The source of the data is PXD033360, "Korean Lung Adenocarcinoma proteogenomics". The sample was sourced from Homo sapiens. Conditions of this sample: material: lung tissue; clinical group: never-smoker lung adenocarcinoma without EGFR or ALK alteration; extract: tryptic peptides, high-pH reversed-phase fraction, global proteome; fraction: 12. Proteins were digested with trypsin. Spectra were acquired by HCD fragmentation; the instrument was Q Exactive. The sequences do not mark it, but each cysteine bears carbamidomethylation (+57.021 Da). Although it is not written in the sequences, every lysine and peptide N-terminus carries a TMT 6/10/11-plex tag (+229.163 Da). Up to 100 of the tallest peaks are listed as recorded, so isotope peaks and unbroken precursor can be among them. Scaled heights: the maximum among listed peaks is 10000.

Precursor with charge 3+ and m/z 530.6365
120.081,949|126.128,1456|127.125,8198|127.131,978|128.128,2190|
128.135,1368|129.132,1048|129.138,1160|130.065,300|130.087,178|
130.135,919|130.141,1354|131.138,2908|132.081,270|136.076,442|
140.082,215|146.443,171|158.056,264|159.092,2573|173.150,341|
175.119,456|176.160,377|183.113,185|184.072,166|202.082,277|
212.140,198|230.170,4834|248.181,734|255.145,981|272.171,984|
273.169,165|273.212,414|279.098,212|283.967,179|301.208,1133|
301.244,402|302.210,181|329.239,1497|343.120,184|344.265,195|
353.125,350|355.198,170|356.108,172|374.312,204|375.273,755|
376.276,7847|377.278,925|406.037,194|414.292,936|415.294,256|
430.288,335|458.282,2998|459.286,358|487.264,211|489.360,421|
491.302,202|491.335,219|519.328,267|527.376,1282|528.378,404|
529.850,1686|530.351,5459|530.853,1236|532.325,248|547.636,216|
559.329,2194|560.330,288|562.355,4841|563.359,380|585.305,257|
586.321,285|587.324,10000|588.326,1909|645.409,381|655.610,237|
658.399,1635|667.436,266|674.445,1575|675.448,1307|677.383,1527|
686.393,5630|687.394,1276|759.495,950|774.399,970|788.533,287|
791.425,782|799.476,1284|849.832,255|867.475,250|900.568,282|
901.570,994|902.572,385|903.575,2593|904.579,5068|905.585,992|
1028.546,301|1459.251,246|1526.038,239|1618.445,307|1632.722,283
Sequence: VEEVLNDWK, probability 99%
Mods: only the fixed ones; Molecular formula: C67[13C]8H118N14[15N]2O21; Precursor mass error: +0.6 ppm; Residues the ladder does not order: none
Peak annotations:
m/z 126.128: reporter
m/z 127.125: reporter
m/z 127.131: reporter
m/z 128.128: reporter
m/z 128.135: reporter
m/z 129.132: reporter
m/z 129.138: reporter
m/z 130.135: reporter
m/z 130.141: reporter
m/z 131.138: reporter
m/z 159.092: W immonium
m/z 230.170: whole tag
m/z 273.169: y2-NH3++
m/z 301.244: a1
m/z 329.239: b1
m/z 376.276: y1
m/z 377.278: y1 isotope
m/z 430.288: a2
m/z 458.282: b2
m/z 459.286: b2 isotope
m/z 559.329: a3
m/z 560.330: a3 isotope
m/z 562.355: y2
m/z 563.359: y2 isotope
m/z 587.324: b3
m/z 588.326: b3 isotope
m/z 658.399: a4
m/z 677.383: y3
m/z 686.393: b4
m/z 687.394: b4 isotope
m/z 774.399: y4-NH3
m/z 791.425: y4
m/z 799.476: b5
m/z 1028.546: b7